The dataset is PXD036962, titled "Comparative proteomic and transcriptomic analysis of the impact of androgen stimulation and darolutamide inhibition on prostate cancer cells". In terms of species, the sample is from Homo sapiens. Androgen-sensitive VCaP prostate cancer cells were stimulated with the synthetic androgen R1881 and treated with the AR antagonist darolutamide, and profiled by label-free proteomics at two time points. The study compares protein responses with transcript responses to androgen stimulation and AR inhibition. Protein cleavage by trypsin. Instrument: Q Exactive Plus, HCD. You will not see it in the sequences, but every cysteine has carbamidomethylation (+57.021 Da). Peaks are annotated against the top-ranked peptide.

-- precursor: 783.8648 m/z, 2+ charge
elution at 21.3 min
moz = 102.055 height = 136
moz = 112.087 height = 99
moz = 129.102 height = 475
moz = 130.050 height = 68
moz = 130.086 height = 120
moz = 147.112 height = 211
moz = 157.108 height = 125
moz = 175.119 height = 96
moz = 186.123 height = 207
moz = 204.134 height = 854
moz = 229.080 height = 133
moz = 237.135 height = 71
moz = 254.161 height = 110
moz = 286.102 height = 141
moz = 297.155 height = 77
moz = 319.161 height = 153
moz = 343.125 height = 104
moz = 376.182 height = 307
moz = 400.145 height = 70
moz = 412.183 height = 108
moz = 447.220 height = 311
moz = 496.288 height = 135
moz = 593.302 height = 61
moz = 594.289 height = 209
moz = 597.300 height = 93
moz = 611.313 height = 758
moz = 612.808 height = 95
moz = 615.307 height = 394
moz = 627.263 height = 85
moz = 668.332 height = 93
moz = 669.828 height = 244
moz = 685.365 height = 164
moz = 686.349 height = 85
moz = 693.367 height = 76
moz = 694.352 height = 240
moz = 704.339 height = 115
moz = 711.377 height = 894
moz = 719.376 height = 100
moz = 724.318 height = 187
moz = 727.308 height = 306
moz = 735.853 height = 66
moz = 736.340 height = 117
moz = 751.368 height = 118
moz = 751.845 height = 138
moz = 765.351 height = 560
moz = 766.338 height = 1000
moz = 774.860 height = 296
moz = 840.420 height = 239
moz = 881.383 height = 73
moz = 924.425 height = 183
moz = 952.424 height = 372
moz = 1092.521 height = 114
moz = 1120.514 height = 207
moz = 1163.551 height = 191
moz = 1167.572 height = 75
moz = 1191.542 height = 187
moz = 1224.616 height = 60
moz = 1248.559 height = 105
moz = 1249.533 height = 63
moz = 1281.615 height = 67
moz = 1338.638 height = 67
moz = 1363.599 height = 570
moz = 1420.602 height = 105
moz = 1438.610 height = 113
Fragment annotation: [(147.11, "y1 +K"), (204.13, "y2 +G"), (319.16, "y3 +D"), (376.18, "y4 +G"), (447.22, "y5 +A"), (615.31, "y7 +PA"), (686.35, "y8 +A"), (840.42, "y10 +PG"), (1167.57, "y14"), (1224.62, "y15 +G"), (612.81, "y15^2+"), (1281.62, "y16 +G"), (1338.64, "y17 +G"), (669.83, "y17^2+"), (229.08, "b2 +[Formyl]-AE"), (286.10, "b3 +G"), (343.13, "b4 +G"), (400.15, "b5 +G"), (727.31, "b9"), (881.38, "b11 +PG"), (952.42, "b12 +A"), (1120.51, "b14 +PA"), (1191.54, "b15 +A"), (1248.56, "b16 +G"), (1363.60, "b17 +D"), (1420.60, "b18 +G"), (129.10, "y1-H2O"), (130.09, "y1-NH3"), (186.12, "y2-H2O"), (597.30, "y7-H2O"), (668.33, "y8-H2O"), (924.43, "a12"), (1092.52, "a14"), (1163.55, "a15"), (774.86, "parent-H2O^2+"), (254.16, "internal-RP"), (297.16, "internal-GAPA"), (412.18, "internal-PAAGD"), (102.06, "imm E"), (112.09, "imm R-NH3")]
First choice: [Formyl]-AEGGGGGGRPGAPAAGDGK
ID confidence: fairly confident
Modifications: formylation on the N-terminus; Elemental formula: C62H99N23O25; Precursor error: -2.0 ppm; Matched intensity: 58%; Bonds covered: 12 of 18; Source protein: Heterogeneous nuclear ribonucleoprotein U (HNRNPU, Q00839); Position in protein: 216-234; Organism: Homo sapiens; Order not shown by the fragments: A1-E2, G6-R9, P10-G11, P13-A14